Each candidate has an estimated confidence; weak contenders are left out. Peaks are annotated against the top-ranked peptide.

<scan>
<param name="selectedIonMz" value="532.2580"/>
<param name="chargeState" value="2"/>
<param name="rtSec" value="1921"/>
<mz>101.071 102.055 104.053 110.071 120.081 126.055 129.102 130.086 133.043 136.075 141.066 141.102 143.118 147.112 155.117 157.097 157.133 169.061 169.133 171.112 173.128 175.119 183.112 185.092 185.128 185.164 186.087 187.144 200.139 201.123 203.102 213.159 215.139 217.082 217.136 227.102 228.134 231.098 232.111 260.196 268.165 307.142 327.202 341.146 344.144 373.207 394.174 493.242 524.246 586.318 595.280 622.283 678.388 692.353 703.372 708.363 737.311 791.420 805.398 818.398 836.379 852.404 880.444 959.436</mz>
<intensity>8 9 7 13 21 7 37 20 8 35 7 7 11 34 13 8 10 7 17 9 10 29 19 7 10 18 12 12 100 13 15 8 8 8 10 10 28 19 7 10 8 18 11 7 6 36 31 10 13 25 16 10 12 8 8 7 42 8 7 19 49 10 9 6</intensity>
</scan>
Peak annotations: [(147.11, "y_1+ +K"), (307.14, "y_2+ +C[+57.0215]"), (394.17, "y_3+ +S"), (493.24, "y_4+ +V"), (622.28, "y_5+ +E"), (737.31, "y_6+ +D"), (836.38, "y_7+ +V"), (228.13, "b_2+ +NL"), (327.20, "b_3+ +V"), (129.10, "y_1-H2O+"), (130.09, "y_1-NH3+"), (200.14, "a_2+"), (344.14, "internal-VDE"), (102.06, "immonium E"), (133.04, "immonium C(cam)")]
Best hit: NLVDEVSC[+57.0215]K
Assignment confidence: confident, 99%
Calculated monoisotopic mass: 1062.5016 Da
Error: -0.1 ppm
Matched intensity: 40%
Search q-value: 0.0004
Measured neutral mass: 1062.501 Da
Residues the ladder does not order: N1-L2
Another precursor seems to contribute: IATAIAGYER [z=2] - y_1+ 175.12, b_2+ 185.13, y_4+ 524.25, y_5+ 595.28, y_6+ 708.36, y_8+ 880.44

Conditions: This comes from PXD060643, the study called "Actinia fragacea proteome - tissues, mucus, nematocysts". Sample organism: Actinia fragacea. Proteins were cut into peptides with trypsin. What were the spectra measured on? Q Exactive HF.